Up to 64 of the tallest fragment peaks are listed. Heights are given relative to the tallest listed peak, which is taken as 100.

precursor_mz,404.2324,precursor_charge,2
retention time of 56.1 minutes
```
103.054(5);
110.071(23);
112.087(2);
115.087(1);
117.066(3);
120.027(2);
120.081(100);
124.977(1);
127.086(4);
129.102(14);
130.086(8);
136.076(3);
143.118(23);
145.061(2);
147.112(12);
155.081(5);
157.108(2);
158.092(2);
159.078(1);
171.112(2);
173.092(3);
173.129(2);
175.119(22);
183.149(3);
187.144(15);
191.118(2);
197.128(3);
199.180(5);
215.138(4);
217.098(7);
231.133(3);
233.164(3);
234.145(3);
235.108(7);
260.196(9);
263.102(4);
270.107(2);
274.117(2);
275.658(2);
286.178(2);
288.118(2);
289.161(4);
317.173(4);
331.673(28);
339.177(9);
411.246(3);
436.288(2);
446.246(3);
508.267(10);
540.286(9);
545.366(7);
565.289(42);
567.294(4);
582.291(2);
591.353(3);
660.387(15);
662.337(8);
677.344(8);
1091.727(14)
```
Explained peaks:
120.081,immonium F
129.102,y1-H2O
130.086,y1-NH3
147.112,y1
235.108,a2
260.196,y2
263.102,b2
270.107,internal DTA-H2O
288.118,internal DTA
545.366,y5
660.387,y6
What it could be:
1) FDTALLK (prob. 95%)
Formula: C38H62N8O11; Calculated monoisotopic mass: 806.4538 Da; Explained intensity: 36%; Cleavages seen: 4 of 6; Residues the ladder does not order: T3-L5

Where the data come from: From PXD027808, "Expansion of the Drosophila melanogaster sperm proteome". Sample organism: Drosophila melanogaster. Recorded for this sample: strain: w1118; material: sperm from seminal vesicles; time: 7 days old; medium: cornmeal medium. Cleavage enzyme: trypsin. These spectra were measured on Q Exactive.